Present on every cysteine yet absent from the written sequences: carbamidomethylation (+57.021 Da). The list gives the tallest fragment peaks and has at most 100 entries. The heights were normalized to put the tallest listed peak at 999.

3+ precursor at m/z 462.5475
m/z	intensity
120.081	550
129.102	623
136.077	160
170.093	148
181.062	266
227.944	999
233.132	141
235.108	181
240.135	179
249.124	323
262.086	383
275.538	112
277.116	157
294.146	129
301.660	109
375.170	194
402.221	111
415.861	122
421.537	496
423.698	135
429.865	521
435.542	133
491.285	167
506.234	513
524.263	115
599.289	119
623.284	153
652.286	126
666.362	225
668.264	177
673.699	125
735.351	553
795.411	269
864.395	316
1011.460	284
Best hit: NM(+15.99)IFEDEEKSK (99%)
Mods: oxidation on M2
Formula: C58H92N14O23S
Calculated monoisotopic mass: 1384.6180 Da
Intensity explained: 41%
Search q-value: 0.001
Observed mass: 1384.621 Da
Fragment annotation: 120.081 immonium F | 129.102 y1-H2O | 262.086 b2 | 301.660 y5-H2O^2 | 375.170 b3 | 423.698 y7-H2O^2 | 491.285 y4 | 506.234 y8^2 | 735.351 y6 | 864.395 y7 | 1011.460 y8

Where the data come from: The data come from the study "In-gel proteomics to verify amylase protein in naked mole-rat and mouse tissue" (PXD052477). Species listed for the study: Mus musculus and Heterocephalus glaber. Conditions of this sample: extract: in-gel tryptic digest. Cleavage enzyme: trypsin. The mass spectrometer used was Orbitrap Exploris 480, with HCD as the fragmentation method.